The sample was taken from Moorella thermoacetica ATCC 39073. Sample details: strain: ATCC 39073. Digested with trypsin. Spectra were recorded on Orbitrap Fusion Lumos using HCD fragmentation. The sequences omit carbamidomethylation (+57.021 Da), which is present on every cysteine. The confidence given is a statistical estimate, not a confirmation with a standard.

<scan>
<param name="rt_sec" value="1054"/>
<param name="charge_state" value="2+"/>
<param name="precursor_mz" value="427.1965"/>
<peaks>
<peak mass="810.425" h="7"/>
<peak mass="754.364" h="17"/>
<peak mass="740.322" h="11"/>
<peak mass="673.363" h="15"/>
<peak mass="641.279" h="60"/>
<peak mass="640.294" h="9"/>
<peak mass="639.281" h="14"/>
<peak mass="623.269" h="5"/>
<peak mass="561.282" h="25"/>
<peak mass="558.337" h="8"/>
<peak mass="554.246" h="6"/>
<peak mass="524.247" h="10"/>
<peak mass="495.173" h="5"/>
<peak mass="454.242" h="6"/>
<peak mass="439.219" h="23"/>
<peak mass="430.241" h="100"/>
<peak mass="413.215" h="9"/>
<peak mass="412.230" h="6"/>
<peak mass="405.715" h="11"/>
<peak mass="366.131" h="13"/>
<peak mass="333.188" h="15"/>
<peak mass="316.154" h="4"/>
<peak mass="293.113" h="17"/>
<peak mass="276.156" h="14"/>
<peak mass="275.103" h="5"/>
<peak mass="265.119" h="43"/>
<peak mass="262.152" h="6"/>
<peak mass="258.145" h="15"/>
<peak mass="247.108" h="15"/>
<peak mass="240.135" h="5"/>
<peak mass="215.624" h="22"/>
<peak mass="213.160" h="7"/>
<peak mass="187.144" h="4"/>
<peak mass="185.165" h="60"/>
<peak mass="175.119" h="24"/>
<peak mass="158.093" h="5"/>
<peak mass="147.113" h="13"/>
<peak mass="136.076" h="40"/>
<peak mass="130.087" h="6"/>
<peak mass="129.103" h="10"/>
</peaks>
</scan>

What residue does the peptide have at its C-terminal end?
The residue is arginine (R).

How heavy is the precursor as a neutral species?
852.378 Da = 2 × (m/z − 1.00728).

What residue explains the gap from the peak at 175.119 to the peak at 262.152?
Between the peaks lies a gap of 87.033, matching serine (S), for which the residue mass is 87.032.

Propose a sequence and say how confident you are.
EYMPASR
Match confidence: 99%
Competing matches: -

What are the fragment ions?
y(1) = 175.12; y(2) = 262.15; y(3) = 333.19; y(4) = 430.24; y(4)^2+ = 215.62; y(5) = 561.28; b(2) = 293.11; y(1)-NH3 = 158.09; y(4)-H2O = 412.23; y(4)-NH3 = 413.22; b(2)-H2O = 275.10; a(2) = 265.12; immonium Y = 136.08
Probable co-eluting peptide: VISDYEK (2+), giving y(1) = 147.11; b(2) = 213.16; y(2) = 276.16; y(3) = 439.22; y(4) = 554.25; y(5) = 641.28; y(6) = 754.36